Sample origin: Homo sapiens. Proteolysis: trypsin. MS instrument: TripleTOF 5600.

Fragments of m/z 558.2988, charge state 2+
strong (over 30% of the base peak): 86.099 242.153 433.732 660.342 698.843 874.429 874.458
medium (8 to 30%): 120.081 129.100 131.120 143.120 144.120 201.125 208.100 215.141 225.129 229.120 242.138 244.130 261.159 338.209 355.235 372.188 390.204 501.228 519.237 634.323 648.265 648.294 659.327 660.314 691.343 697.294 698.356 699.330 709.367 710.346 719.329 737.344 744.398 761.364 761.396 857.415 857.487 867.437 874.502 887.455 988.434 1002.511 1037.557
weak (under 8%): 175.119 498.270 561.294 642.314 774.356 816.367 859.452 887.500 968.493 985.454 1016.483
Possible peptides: {"LQLLEEENK": "confident"}
Mods: none
Intensity explained: 37%
Bonds covered: 7 of 8
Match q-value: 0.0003
Source protein: Mitochondrial fission factor (MFF, Q9GZY8)
Location: 307-315
Species: Homo sapiens
Neutral mass: 1114.583 Da
Order taken from the database: N8-K9
What each peak is:
| m/z | ion |
|---|---|
| 874.458 | y7 |
| 242.153 | b2 |
| 86.099 | immonium L/I |
| 761.364 | y6 |
| 355.235 | b3 |
| 648.294 | y5 |
| 1002.511 | y8 |
| 372.188 | y3-18 |
| 519.237 | y4 |
| 225.129 | b2-17 |
| 261.159 | y2 |
| 857.415 | y7-17 |
| 338.209 | b3-17 |
| 390.204 | y3 |
| 709.367 | b6-17 |
| 501.228 | y4-18 |
| 244.130 | y2-17 |